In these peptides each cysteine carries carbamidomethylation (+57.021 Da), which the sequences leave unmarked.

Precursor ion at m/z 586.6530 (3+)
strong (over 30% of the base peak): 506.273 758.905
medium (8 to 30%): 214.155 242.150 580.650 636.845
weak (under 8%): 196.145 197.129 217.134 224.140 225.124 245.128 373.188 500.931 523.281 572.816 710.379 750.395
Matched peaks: y8++ (523.281); y9++ (572.816); y10++ (636.845); y11++ (710.379); y12++ (758.905); y12+++ (506.273); b2 (242.150); y12-NH3++ (750.395); b2-H2O (224.140); b2-NH3 (225.124); a2 (214.155); prec-H2O+++ (580.650); VP internal (197.129); PF-CO internal (217.134); PF internal (245.128); PFQ internal (373.188)
Rank 1: QIPFQVPNIERNFR
Confidence: probable
Modified residues: none
Formula: C80H124N24O21
Precursor mass error: -0.1 ppm
Matched intensity: 98%
Bonds covered: 5 of 13

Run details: The peptide ions were fragmented by HCD. Origin: chemical peptide synthesis.